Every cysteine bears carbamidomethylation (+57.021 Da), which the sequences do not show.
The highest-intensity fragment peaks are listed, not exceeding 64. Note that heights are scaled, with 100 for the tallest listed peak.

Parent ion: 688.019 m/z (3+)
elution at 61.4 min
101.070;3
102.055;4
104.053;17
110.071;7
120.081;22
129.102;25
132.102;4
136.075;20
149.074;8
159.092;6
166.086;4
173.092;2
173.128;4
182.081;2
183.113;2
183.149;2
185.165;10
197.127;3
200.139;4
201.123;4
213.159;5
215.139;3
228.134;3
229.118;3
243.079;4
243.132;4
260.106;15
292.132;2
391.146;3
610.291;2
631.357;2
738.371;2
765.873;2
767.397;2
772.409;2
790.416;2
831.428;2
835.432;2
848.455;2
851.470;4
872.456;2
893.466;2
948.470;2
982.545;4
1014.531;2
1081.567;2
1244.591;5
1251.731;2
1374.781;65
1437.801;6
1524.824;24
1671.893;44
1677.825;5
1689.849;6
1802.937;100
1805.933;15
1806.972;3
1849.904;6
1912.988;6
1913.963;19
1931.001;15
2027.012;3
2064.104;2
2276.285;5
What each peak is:
- 132.102: y1
- 292.132: y2
- 772.409: y7
- 982.545: y9
- 1251.731: y11
- 1437.801: y13
- 1524.824: y14
- 1671.893: y15
- 1802.937: y16
- 1931.001: y17
- 260.106: b2
- 391.146: b3
- 893.466: y16-NH3^2+
- 1912.988: y17-H2O
- 1913.963: y17-NH3
- 243.079: b2-NH3
- 101.070: imm(Q)
- 102.055: imm(E)
- 104.053: imm(M)
- 120.081: imm(F)
Call: MQMFSGERLPIGRGPLCL [confident, 99%]
PTMs: only the fixed ones
Formula: C89H148N26O24S3
Calculated monoisotopic mass: 2061.0322 Da
Explained intensity: 53%
Bond coverage: 10 of 17
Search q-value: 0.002
From protein: Lacrein (Gm1553, Q66VB7)
Residues the ladder does not order: G6-E7, R8-L9, P10-I11, G12-L16

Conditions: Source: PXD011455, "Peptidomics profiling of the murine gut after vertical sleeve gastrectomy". The material is from Mus musculus. Experimental condition: extract: 80% acetonitrile supernatant, HLB solid phase extraction, reduced and alkylated peptides. No protease was used to prepare these peptides. Note that the instrument was Q Exactive.